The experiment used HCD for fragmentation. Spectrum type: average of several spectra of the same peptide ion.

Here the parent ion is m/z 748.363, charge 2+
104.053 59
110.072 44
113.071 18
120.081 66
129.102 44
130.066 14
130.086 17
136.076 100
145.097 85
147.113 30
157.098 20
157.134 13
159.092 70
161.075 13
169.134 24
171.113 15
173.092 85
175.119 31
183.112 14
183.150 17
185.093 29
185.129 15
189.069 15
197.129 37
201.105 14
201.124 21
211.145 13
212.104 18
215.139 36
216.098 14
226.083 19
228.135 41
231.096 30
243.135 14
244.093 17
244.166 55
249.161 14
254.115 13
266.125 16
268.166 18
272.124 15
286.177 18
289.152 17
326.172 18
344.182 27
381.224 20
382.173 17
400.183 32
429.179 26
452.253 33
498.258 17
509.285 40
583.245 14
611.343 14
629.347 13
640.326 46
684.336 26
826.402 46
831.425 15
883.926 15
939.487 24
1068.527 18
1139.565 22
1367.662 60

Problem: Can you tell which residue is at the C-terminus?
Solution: Lysine, K.

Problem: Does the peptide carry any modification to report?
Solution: No, nothing to report.

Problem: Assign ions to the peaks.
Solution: imm(W) = 159.092; y12 = 1367.662; imm(M) = 104.053; y2 = 244.166; y6 = 640.326; y7 = 826.402; imm(H) = 110.072; y1-H2O = 129.102; y5 = 509.285; y1 = 147.113; int. PMAE = 429.179; y12++ = 684.336; y8 = 939.487; y10 = 1139.565; y3 = 381.224; y9 = 1068.527; y1-NH3 = 130.086; int. GAH = 266.125

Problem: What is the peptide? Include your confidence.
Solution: QPMAELWMGAHPK (0.99)